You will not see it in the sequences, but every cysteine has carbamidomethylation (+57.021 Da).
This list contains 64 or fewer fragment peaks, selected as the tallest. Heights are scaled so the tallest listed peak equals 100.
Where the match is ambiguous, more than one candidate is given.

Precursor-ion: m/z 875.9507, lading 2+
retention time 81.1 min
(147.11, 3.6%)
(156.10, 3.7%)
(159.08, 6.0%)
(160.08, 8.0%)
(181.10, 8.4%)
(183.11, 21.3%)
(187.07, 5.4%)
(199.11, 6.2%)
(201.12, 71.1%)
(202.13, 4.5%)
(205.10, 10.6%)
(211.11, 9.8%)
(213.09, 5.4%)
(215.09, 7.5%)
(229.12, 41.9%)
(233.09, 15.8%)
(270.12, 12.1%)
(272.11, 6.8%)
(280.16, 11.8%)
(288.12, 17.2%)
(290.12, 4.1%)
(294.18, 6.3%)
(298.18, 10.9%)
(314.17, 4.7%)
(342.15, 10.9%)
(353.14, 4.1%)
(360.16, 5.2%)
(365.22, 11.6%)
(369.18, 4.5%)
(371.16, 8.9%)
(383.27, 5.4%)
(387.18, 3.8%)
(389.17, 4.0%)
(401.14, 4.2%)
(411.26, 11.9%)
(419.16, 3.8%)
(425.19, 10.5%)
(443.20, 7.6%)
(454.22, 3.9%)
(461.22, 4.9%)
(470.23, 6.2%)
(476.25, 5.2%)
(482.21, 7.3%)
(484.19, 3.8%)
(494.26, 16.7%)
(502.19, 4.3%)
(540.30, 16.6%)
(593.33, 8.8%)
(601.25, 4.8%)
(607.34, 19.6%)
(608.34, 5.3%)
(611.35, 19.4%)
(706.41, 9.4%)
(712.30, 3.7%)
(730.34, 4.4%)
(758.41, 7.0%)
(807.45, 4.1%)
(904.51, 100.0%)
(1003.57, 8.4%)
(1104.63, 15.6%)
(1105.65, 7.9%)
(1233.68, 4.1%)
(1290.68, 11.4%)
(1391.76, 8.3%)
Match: EVMTGETVPTVLEAFK
Estimated probability: 0.99
PTMs: none | Mass error: +0.5 ppm | Intensity explained: 66% | Bonds covered: 14 of 15 | Organism: Streptococcus pneumoniae
Ion assignments:
147.11	y1
294.18	y2
365.22	y3
494.26	y4
607.34	y5
706.41	y6
807.45	y7
904.51	y8
1003.57	y9
1104.63	y10
1233.68	y11
1290.68	y12
1391.76	y13
229.12	b2
360.16	b3
476.25	y4-H2O
608.34	y11-H2O^2+
211.11	b2-H2O
342.15	b3-H2O
443.20	b4-H2O
201.12	a2
159.08	internal TG
181.10	internal PT-H2O
199.11	internal PT
272.11	internal MTG-H2O
280.16	internal TVP-H2O
290.12	internal MTG
298.18	internal TVP
387.18	internal GETV
389.17	internal TGET
411.26	internal PTVL
419.16	internal MTGE
540.30	internal PTVLE

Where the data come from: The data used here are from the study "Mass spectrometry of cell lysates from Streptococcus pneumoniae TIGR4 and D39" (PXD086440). Organisms in this study: Streptococcus pneumoniae TIGR4 and Streptococcus pneumoniae D39. Protein digestion was performed with trypsin. The mass spectrometer used for acquisition was Q Exactive HF.